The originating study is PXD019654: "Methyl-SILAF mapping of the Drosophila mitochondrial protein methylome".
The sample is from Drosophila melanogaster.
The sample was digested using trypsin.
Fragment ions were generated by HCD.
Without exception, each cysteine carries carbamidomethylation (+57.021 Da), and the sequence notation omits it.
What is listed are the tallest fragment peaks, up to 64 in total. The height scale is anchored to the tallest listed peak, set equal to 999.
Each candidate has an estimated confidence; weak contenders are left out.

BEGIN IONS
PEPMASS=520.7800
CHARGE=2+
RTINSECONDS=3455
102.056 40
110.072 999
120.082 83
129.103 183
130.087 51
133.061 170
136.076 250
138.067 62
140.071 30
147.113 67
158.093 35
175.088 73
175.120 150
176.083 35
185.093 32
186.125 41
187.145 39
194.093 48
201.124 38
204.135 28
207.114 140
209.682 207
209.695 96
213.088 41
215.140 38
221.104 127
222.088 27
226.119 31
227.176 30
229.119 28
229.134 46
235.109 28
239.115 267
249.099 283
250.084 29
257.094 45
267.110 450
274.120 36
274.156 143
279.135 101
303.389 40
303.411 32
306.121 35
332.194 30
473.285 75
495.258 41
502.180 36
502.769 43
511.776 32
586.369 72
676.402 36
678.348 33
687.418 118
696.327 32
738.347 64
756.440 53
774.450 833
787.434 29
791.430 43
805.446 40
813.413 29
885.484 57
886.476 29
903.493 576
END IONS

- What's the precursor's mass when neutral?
  The calculation (m/z − 1.00728) × 2 returns 1039.545 Da.

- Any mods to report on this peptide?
  Nope.

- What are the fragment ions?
  175.120 = y1; 473.285 = y4; 586.369 = y5; 687.418 = y6; 774.450 = y7; 903.493 = y8; 267.110 = b2; 158.093 = y1-NH3; 756.440 = y7-H2O; 885.484 = y8-H2O; 249.099 = b2-H2O; 239.115 = a2; 511.776 = precursor-H2O(2+); 187.145 = internal-TL-CO; 215.140 = internal-TL; 102.056 = immonium E; 110.072 = immonium H

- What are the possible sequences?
  HESTLANLR (very strong)